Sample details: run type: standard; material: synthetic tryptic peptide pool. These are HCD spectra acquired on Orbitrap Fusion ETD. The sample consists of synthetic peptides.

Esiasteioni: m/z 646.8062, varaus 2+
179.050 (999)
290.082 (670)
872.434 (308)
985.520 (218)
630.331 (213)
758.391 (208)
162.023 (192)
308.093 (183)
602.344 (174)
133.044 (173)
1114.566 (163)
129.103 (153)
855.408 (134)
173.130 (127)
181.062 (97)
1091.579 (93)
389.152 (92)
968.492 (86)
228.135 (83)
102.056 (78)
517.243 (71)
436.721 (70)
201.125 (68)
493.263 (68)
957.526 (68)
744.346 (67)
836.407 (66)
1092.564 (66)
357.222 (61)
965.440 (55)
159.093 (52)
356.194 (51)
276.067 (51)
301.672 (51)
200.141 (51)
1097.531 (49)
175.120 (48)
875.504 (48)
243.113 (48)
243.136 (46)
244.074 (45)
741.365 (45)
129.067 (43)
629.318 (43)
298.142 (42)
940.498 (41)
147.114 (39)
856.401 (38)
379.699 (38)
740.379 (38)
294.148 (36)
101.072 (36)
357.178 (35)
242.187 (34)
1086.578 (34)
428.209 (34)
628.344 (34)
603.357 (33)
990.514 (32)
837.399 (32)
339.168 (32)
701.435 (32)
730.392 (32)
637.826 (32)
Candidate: KLDC[Carbamidomethyl]IQNLEC[Carbamidomethyl] - almost certain
Modifications: carbamidomethylation on C4 and carbamidomethylation on C10; Monoisotopic mass: 1291.5901 Da; Error: +6.0 ppm; Intensity explained: 74%; Backbone bonds with an ion: 7 of 9; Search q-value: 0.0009; Order not shown by the fragments: K1-L2, D3-C4
Explained peaks:
| m/z | ion |
|---|---|
| 179.05 | y1 |
| 308.09 | y2 |
| 242.19 | b2 |
| 517.24 | b4 |
| 630.33 | b5 |
| 758.39 | b6 |
| 379.70 | b6++ |
| 872.43 | b7 |
| 436.72 | b7++ |
| 985.52 | b8 |
| 493.26 | b8++ |
| 1114.57 | b9 |
| 290.08 | y2-H2O |
| 740.38 | b6-H2O |
| 741.37 | b6-NH3 |
| 855.41 | b7-NH3 |
| 428.21 | b7-NH3++ |
| 968.49 | b8-NH3 |
| 1097.53 | b9-NH3 |
| 602.34 | a5 |
| 730.39 | a6 |
| 957.53 | a8 |
| 1086.58 | a9 |
| 200.14 | int NL-CO |
| 228.14 | int NL |
| 243.11 | int QN |
| 243.14 | int LE |
| 276.07 | int DC[Carbamidomethyl] |
| 339.17 | int NLE-H2O |
| 356.19 | int IQN |
| 357.18 | int NLE |
| 389.15 | int LDC[Carbamidomethyl] |
| 101.07 | immonium Q |
| 102.06 | immonium E |
| 133.04 | immonium C(cam) |
| 603.36 | a5 isotope |
| 856.40 | b7-NH3 isotope |